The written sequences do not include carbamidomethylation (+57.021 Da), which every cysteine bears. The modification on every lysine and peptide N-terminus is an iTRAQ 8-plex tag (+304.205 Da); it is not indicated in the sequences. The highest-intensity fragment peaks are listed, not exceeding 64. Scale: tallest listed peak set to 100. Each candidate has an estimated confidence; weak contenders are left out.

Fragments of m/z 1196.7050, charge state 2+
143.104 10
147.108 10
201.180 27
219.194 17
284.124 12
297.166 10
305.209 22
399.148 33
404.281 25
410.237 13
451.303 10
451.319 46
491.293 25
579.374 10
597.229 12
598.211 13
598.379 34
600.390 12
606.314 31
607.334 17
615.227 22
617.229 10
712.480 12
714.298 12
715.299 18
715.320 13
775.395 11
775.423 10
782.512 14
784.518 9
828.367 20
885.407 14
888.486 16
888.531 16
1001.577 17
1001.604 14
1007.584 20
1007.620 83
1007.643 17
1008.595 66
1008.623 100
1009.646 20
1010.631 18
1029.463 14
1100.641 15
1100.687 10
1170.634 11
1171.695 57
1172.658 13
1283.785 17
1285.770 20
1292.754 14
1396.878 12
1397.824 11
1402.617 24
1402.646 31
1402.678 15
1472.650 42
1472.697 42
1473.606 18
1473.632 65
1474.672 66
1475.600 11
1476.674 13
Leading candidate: VNQELLVQTEELLQK
Estimated probability: 90%
Error: +5.0 ppm
Backbone bonds with an ion: 6 of 14
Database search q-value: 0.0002
Order taken from the database: N2-E4, Q8-L13
Annotation:
143.104 10 ?
147.108 10 ?
201.180 27 ?
219.194 17 ?
284.124 12 ?
297.166 10 ?
305.209 22 ?
399.148 33 ?
404.281 25 b1
410.237 13 ?
451.303 10 ?
451.319 46 y1
491.293 25 ?
579.374 10 y2
597.229 12 ?
598.211 13 ?
598.379 34 ?
600.390 12 ?
606.314 31 ?
607.334 17 ?
615.227 22 ?
617.229 10 ?
712.480 12 ?
714.298 12 ?
715.299 18 ?
715.320 13 ?
775.395 11 ?
775.423 10 b4
782.512 14 ?
784.518 9 ?
828.367 20 ?
885.407 14 ?
888.486 16 ?
888.531 16 ?
1001.577 17 ?
1001.604 14 b6
1007.584 20 ?
1007.620 83 ?
1007.643 17 ?
1008.595 66 ?
1008.623 100 ?
1009.646 20 ?
1010.631 18 ?
1029.463 14 ?
1100.641 15 b7
1100.687 10 ?
1170.634 11 ?
1171.695 57 ?
1172.658 13 ?
1283.785 17 ?
1285.770 20 ?
1292.754 14 y8
1396.878 12 ?
1397.824 11 ?
1402.617 24 ?
1402.646 31 ?
1402.678 15 ?
1472.650 42 ?
1472.697 42 ?
1473.606 18 ?
1473.632 65 ?
1474.672 66 ?
1475.600 11 ?
1476.674 13 ?

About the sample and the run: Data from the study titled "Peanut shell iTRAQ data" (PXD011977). The material is from Arachis hypogaea. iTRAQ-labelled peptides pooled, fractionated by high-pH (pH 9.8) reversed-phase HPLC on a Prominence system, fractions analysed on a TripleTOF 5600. Experimental condition: run type: fraction series; material: shell; extract: high-pH reversed-phase peptide fraction; itraq channels: mixed treatment conditions. Proteolysis: trypsin. The instrument in this experiment was TripleTOF 5600.